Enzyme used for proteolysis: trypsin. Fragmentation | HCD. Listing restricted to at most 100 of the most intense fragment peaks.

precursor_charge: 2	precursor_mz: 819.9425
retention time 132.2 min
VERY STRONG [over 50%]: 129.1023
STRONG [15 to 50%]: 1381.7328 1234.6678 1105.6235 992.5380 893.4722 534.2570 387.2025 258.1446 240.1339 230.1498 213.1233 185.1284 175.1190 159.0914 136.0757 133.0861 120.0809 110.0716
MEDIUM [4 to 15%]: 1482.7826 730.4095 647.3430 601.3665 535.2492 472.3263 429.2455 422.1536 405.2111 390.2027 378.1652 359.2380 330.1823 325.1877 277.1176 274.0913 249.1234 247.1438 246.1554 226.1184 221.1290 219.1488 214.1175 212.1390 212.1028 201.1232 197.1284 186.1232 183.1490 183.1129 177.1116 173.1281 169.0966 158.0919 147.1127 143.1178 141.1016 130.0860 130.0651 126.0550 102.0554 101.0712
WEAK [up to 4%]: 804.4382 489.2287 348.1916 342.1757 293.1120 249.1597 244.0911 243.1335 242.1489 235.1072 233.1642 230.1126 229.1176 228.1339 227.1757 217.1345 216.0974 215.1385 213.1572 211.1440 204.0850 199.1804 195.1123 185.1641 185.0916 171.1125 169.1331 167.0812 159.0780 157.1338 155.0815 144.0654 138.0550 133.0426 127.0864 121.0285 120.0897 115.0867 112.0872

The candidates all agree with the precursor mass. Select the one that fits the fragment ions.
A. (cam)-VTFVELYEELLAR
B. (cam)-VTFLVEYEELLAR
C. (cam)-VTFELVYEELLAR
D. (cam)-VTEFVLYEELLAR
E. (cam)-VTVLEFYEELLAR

Final answer: C, (cam)-VTFELVYEELLAR. Number of matched b and y ions: 12 for A, 12 for B, 16 for C, 12 for D and 10 for E.

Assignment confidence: 0.85
Fragment matches: 129.10: a1; 120.08: F immonium; 240.13: b2-H2O; 893.47: y7; 1381.73: y11; 136.08: Y immonium; 258.14: b2; 992.54: y8; 387.20: b3-H2O; 175.12: y1; 230.15: a2; 534.26: b4; 185.13: LA internal; 1105.62: y9; 1234.67: y10; 390.20: FEL internal; 277.12: FE internal; 601.37: y5; 472.33: y4; 1482.78: y12; 249.12: TF internal; 730.41: y6; 647.34: b5; 102.06: E immonium; 246.16: y2; 221.13: TF-CO internal; 359.24: y3; 405.21: b3; 422.15: YEE internal; 378.17: TFE internal; 158.09: y1-NH3; 227.18: LL internal; 199.18: LL-CO internal; 243.13: EL internal; 215.14: EL-CO internal; 157.13: LA-CO internal; 112.09: R-NH3 immonium; 293.11: YE internal